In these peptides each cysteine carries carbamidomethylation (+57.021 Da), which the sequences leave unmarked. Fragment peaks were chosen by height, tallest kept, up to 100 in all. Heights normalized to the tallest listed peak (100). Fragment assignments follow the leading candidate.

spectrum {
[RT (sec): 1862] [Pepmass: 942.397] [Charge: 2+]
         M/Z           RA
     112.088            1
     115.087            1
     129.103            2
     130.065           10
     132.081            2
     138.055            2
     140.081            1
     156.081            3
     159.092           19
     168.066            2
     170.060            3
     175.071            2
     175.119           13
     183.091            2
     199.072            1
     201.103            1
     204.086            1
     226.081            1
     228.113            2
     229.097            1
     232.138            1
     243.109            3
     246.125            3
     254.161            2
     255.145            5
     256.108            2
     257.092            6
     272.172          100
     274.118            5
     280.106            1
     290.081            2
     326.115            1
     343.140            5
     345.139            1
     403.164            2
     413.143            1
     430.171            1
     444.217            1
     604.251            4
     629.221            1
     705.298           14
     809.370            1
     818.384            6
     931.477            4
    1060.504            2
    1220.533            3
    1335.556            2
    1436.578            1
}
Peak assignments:
  175.119 y1
  272.172 y2
  444.217 y4
  604.251 y5
  705.298 y6
  818.384 y7
  931.477 y8
  1060.504 y9
  1220.533 y10
  1335.556 y11
  274.118 b2
  254.161 y2-H2O
  255.145 y2-NH3
  256.108 b2-H2O
  343.140 b3-H2O
  430.171 b4-H2O
  246.125 a2
  175.071 internal SS
  290.081 internal CE
  403.164 internal CEL
  112.088 immonium R-NH3
  159.092 immonium W
First choice: WSSSTDCELITCGDPR - very high
Modifications: only the fixed ones
Theoretical neutral mass: 1882.7826 Da
Species: Salmo salar
Precursor neutral mass: 1882.779 Da

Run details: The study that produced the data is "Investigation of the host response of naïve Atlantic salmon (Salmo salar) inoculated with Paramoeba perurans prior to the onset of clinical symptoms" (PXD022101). This one is from Salmo salar. Experimental condition: material: blood serum. The peptides result from digestion with trypsin. The measurements used Q Exactive as the mass spectrometer and HCD for fragmentation.